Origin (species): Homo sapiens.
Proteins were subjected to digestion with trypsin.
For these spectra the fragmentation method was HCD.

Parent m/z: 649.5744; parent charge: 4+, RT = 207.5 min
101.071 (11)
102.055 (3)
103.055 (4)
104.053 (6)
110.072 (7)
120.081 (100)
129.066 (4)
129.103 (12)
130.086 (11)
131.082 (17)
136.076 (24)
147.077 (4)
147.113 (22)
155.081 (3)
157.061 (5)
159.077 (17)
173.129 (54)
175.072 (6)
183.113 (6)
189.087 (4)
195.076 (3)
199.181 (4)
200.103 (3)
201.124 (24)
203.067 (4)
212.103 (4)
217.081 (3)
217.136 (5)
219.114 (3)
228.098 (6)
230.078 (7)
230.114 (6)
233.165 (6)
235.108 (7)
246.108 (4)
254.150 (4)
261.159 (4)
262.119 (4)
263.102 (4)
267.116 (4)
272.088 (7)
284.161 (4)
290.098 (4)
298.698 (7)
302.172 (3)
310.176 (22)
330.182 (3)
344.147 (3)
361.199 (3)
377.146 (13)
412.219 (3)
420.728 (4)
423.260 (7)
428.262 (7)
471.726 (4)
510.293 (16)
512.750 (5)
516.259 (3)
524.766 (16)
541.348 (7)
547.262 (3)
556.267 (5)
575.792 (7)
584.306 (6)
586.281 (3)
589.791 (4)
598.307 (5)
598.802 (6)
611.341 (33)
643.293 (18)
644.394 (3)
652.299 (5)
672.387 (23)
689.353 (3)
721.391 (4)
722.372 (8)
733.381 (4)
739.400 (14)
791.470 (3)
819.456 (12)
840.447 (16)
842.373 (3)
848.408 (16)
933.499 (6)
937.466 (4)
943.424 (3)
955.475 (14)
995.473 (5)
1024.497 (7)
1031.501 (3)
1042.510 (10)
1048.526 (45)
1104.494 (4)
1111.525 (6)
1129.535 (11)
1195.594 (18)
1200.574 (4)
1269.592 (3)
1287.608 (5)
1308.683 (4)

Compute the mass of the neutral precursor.
Evaluating 4 × (m/z − 1.00728) gives 2594.268 Da.

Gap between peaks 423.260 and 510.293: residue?
Gap of 87.033 observed, consistent with residue mass 87.032 for serine (S).

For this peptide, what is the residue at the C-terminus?
The residue is lysine (K).

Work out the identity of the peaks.
101.07: imm Q, 104.05: imm M, 120.08: imm F, 129.10: y1-H2O, 130.09: y1-NH3, 131.08: int SA-CO, 136.08: imm Y, 147.08: y2-NH3 2+, 147.11: y1, 157.06: int SS-H2O, 159.08: int SA, 173.13: a2, 175.07: int SS, 183.11: b2-H2O, 189.09: int TS, 201.12: b2, 203.07: int SD, 212.10: int TQ-H2O, 217.08: int DT, 228.10: int SAS-H2O, 230.08: int ND, 230.11: int TQ, 233.17: int FL-CO, 235.11: int DF-CO, 246.11: int SAS, 254.15: b3-H2O, 261.16: int FL, 262.12: int FN, 263.10: int DF, 272.09: int SSD-H2O, 284.16: int TSL-H2O, 290.10: int SSD, 302.17: int TSL, 310.18: y2, 361.20: y6-H2O 2+, 377.15: int FND, 420.73: y7 2+, 423.26: y3, 428.26: b4, 510.29: y4, 512.75: y9-H2O 2+, 516.26: b9-NH3 2+, 524.77: b9 2+, 541.35: b5, 556.27: y10-H2O 2+, 589.79: b10-NH3 2+, 598.31: b10 2+, 611.34: y5, 644.39: a6, 672.39: b6, 689.35: b12-H2O 2+, 721.39: y6-H2O, 722.37: y6-NH3, 739.40: y6, 819.46: b7, 840.45: y7, 933.50: b8, 937.47: y8-H2O, 955.48: y8, 1024.50: y9-H2O, 1031.50: b9-NH3, 1042.51: y9, 1048.53: b9, 1111.53: y10-H2O, 1129.54: y10, 1195.59: b10, 1200.57: y11, 1269.59: y12-H2O, 1287.61: y12, 1308.68: b11

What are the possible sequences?
SLARLMFNDFLSASSDTQTSLYK
Confidence: 99%

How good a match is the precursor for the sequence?
Calculation gives m/z 649.5744, hence an error of -0.1 ppm.

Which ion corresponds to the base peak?
The peak at m/z 120.081 is imm F: the immonium ion of phenylalanine.